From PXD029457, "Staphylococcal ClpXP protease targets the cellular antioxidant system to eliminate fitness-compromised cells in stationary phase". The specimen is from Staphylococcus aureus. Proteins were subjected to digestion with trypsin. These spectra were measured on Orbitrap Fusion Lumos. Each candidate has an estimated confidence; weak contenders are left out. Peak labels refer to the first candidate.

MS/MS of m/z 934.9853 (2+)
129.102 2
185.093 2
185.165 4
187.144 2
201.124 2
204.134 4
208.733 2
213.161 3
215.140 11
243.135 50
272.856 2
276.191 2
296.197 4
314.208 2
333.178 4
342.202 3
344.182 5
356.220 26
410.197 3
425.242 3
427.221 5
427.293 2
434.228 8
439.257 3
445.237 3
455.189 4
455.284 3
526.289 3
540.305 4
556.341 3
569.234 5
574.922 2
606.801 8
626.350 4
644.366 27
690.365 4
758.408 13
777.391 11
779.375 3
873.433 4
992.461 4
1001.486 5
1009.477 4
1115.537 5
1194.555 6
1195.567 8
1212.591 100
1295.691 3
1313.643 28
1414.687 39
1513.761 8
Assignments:
204.134 → y2 +GK
333.178 → y3 +E
434.228 → y4 +T
644.366 → y6 +PL
758.408 → y7 +N
873.433 → y8 +D
1001.486 → y9 +Q
1115.537 → y10 +N
1212.591 → y11 +P
606.801 → y11(2+)
1313.643 → y12 +T
1414.687 → y13 +T
1513.761 → y14 +V
243.135 → b2 +LE
356.220 → b3 +I
455.284 → b4 +V
556.341 → b5 +T
129.102 → y1-18
626.350 → y6-18
1195.567 → y11-17
215.140 → a2
427.293 → a4
185.165 → internal-IV-28
201.124 → internal-VT
213.161 → internal-IV
296.197 → internal-IVT-18
314.208 → internal-IVT
342.202 → internal-EIV
344.182 → internal-LTE
455.189 → internal-PNQD
569.234 → internal-PNQDN
Plausible peptides: {"LEIVTTPNQDNPLTEGK": "likely, 80%", "LEIVTTPNQDNPITEGK": "unlikely, 15%"}